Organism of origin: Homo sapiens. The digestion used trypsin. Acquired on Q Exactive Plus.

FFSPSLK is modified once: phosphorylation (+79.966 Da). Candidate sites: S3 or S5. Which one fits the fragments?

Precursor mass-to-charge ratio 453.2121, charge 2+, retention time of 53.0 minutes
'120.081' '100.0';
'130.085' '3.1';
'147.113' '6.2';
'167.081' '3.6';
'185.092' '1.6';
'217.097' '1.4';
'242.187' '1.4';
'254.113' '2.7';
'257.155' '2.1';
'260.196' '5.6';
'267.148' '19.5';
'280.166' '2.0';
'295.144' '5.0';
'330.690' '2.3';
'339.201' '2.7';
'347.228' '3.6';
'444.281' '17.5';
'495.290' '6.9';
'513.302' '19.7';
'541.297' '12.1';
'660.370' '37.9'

Answer: S3 (FFS[Phospho]PSLK). The evidence from y3 at 347.228 and y4 at 444.281 fits S3 and not S5.

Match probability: 0.99
Peak assignments:
ion	m/z
imm F	120.081
y6-H3PO4	660.370
y5-H3PO4	513.302
a2	267.148
y4	444.281
y1	147.113
y2	260.196
b2	295.144
int PS-H2O	167.081
y3	347.228
y1-NH3	130.085
y6-H3PO4 2+	330.690
y5-H3PO4 2+	257.155
int PS	185.092
y2-H2O	242.187